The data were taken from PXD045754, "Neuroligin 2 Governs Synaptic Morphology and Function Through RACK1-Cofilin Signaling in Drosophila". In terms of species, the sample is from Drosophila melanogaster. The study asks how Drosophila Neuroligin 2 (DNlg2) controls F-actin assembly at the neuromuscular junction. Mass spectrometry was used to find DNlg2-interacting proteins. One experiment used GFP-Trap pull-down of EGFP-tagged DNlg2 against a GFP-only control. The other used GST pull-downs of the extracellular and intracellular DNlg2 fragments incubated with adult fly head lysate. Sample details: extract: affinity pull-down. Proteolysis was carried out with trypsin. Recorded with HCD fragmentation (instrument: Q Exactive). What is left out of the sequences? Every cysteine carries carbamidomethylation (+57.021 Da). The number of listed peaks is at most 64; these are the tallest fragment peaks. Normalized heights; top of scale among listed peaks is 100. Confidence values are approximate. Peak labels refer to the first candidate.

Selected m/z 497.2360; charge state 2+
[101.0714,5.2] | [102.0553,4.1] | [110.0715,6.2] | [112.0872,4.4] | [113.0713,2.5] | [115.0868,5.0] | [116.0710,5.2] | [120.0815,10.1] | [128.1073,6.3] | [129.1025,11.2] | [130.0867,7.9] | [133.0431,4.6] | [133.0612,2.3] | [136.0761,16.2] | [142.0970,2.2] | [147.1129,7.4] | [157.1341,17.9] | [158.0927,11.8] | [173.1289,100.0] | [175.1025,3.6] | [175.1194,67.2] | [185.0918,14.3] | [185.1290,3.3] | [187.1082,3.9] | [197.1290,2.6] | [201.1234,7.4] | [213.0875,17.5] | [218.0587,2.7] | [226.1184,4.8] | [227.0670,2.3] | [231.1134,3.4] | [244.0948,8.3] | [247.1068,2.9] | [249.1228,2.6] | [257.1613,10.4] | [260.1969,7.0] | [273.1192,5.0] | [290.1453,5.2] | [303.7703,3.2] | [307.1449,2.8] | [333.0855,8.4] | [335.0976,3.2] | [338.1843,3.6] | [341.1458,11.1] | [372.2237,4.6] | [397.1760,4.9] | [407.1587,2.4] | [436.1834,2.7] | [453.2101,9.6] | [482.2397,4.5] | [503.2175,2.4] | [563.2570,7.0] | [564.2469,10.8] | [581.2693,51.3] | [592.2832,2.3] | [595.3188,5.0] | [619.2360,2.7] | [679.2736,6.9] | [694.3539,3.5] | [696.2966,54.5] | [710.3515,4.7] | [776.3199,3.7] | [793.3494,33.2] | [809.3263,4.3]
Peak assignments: 175.1194: y1 +R; 290.1453: y2 +D; 453.2101: y3 +Y; 581.2693: y4 +Q; 696.2966: y5 +D; 793.3494: y6 +P; 397.1760: y6^2; 201.1234: b2 +SL; 158.0927: y1-NH3; 273.1192: y2-NH3; 436.1834: y3-NH3; 563.2570: y4-H2O; 564.2469: y4-NH3; 679.2736: y5-NH3; 776.3199: y6-NH3; 173.1289: a2; 185.0918: PD-CO internal; 213.0875: PD internal; 244.0948: DQ internal; 341.1458: PDQ internal; 407.1587: DQY internal; 619.2360: PDQYD internal; 101.0714: Q immonium; 112.0872: R-NH3 immonium; 136.0761: Y immonium
Peptide candidates:
  SLPDQYDR	99%
Elemental formula: C42H64N12O16
Mass error: +1.1 ppm
Share of listed intensity explained: 70%
Bonds covered: 6 of 7
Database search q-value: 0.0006
Observed mass: 992.457 Da
Order not fixed by the main ion series: S1-L2